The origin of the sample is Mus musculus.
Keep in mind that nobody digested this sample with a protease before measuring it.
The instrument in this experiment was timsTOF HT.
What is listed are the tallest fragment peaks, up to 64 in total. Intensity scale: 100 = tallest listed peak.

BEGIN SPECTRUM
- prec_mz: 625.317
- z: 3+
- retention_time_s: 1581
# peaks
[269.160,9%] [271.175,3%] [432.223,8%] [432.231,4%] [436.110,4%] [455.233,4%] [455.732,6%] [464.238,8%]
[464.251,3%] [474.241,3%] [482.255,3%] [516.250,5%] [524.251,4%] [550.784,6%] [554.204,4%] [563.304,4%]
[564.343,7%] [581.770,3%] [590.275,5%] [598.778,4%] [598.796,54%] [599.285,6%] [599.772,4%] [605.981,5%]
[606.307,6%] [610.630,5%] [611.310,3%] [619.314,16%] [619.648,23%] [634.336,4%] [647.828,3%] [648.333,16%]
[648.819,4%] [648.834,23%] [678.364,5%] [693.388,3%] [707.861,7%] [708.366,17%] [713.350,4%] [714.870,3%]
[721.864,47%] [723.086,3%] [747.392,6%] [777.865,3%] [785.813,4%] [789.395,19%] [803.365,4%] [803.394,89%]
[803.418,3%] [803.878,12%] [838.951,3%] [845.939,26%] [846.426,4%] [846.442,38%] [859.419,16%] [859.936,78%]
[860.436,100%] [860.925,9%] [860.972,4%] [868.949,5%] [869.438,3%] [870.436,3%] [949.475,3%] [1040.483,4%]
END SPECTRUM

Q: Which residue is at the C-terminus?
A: Histidine (H)

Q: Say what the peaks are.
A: 860.436 b15^2+ iso1; 803.394 b14^2+; 859.936 b15^2+; 598.796 b11^2+; 721.864 b13^2+; 648.834 b12^2+ iso1; 619.648 prec-NH3^3+; 648.333 b12^2+; 859.419 y15^2+; 619.314 prec-H2O^3+; 269.160 y2; 432.223 y3; 464.238 b8^2+; 564.343 b5; 747.392 b7-NH3; 455.732 b8-NH3^2+; 678.364 y5; 590.275 b11-NH3^2+; 516.250 internal-PGDVF; 713.350 b13-NH3^2+; 455.233 b8-H2O^2+; 474.241 y8^2+; 693.388 b6

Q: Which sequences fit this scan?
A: RPPGREAYPGDVFYLH
Confidence: near certain, 99%

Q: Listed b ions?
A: b5, b6, b8, b11, b12, b13, b14 and b15.

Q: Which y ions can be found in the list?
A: y2, y3, y5, y8 and y15.

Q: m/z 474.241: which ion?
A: m/z 474.241 is y8^2+: the last 8 residues (PGDVFYLH), charge 2+.

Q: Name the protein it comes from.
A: ATP synthase F(1) complex subunit alpha, mitochondrial (Atp5f1a, Q03265), residues 330 to 345.